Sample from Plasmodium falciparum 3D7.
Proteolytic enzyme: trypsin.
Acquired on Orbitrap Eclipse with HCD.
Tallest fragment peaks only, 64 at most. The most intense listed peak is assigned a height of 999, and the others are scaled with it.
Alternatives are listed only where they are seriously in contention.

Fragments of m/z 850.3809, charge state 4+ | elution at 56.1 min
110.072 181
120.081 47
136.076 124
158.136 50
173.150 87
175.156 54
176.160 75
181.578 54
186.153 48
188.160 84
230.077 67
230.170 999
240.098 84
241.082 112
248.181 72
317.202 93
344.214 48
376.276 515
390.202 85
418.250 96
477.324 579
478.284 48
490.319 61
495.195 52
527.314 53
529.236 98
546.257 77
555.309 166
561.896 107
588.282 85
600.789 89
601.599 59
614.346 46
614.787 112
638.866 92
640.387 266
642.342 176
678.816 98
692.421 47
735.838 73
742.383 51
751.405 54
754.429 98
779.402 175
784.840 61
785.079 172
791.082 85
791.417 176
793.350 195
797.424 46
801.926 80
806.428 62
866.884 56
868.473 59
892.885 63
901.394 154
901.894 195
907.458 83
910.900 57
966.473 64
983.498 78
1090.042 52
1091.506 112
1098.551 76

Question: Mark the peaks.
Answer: 230.170 cleaved tag | 477.324 y2 | 376.276 y1 | 640.387 y3 | 793.350 b12-H3PO4²⁺ | 110.072 imm. H | 642.342 b4 | 779.402 b5 | 555.309 b3 | 136.076 imm. Y | 1091.506 b8-H3PO4 | 614.787 b9-H3PO4²⁺ | 561.896 b12³⁺ | 678.816 b10-H3PO4²⁺ | 754.429 y4 | 418.250 b2 | 317.202 b1 | 390.202 b5²⁺ | 907.458 b6 | 983.498 y6 | 546.257 b8-H3PO4²⁺ | 735.838 b11-H3PO4²⁺ | 230.077 internal ND | 966.473 y6-NH3 | 868.473 y5 | 866.884 b13-H3PO4²⁺ | 751.405 a5 | 527.314 a3 | 495.195 internal DHQN | 120.081 imm. F | 614.346 a4

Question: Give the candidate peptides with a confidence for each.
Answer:
  (tmt)-STHSHQS(ph)DHQNDFSLQQEDNNYTK(tmt), 0.99

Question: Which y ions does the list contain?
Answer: y1, y2, y3, y4, y5 and y6.